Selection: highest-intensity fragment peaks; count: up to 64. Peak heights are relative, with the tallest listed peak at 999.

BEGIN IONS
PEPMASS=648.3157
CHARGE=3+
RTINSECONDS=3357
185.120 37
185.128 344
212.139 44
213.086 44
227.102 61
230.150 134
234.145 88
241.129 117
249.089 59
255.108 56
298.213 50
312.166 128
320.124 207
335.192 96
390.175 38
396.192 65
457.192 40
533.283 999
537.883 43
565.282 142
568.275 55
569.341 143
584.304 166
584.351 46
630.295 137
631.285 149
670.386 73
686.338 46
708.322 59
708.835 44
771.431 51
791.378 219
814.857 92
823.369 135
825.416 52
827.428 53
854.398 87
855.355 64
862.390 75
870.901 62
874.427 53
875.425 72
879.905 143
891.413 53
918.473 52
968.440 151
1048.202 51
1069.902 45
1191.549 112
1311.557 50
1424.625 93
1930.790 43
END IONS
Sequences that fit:
- AILTESHGTQNPETETKS, probability 90%
Formula: C80H131N23O33 | Mass error: -1.4 ppm | Intensity explained: 32% | Cleavages seen: 8 of 17 | Protein match: histidine kinase (CT0531, Q8KF01) | Protein positions: 693-710 | Order not shown by the fragments: A1-I2, T4-E5, S6-H7, G8-N11, P12-E13, T14-E15, K17-S18
Fragment assignments:
y2 234.145
y3 335.192
y5 565.282
y7 791.378
y7++ 396.192
y11 1191.549
y13++ 708.322
y15++ 823.369
y16++ 879.905
b2 185.128
b3 298.213
y15-NH3++ 814.857
y16-H2O++ 870.901
b11-NH3++ 568.275
int(PETE) 457.192
int(PETETK) 686.338
Looks chimeric with: M(+15.99)TEM(+15.99)TTPLSPR (2+), giving b2 249.089, y5 569.341, y6 670.386, y7 771.431, y8 918.473

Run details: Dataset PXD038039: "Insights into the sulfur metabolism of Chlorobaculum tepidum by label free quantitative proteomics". The sample was prepared from Chlorobaculum tepidum TLS. Conditions of this sample: material: whole cell lysate; time: 20 hours post incubation. The digesting enzyme was trypsin. Fragmentation = HCD.